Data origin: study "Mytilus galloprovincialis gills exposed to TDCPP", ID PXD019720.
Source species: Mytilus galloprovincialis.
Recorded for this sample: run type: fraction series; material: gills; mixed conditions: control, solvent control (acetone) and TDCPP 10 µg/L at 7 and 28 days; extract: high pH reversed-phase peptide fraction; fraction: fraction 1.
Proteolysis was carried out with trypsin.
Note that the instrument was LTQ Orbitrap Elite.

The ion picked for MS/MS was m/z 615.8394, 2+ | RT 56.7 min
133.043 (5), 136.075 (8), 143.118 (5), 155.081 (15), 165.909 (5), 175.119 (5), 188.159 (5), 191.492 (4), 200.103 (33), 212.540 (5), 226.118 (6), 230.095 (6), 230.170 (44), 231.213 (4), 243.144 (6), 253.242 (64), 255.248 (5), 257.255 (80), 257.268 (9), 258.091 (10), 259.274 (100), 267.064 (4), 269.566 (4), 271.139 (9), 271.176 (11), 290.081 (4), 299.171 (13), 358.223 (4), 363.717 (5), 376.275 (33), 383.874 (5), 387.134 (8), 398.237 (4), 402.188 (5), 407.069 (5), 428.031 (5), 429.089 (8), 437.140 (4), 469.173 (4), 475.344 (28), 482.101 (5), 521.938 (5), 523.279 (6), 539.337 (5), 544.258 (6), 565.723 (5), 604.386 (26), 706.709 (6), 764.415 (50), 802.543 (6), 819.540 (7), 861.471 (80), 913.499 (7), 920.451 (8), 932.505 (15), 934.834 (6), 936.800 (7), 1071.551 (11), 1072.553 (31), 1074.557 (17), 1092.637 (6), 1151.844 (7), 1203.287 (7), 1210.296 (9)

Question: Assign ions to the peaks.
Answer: y5+ at 861.47 | y4+ at 764.42 | cleaved tag at 230.17 | y1+ at 376.28 | b3+ at 200.10 | y2+ at 475.34 | y3+ at 604.39 | y6+ at 932.51 | b4+ at 299.17 | a4+ at 271.18 | internal PC[Carbamidomethyl]E at 387.13 | immonium C(cam) at 133.04

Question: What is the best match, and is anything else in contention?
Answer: {"AGAVAPC[Carbamidomethyl]EVK[TMT6plex]": 0.99}

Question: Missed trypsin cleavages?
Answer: No site was missed.

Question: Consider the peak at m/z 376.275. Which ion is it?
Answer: Ion y1+ is the peak at m/z 376.275: the last residue (K), charge 1+.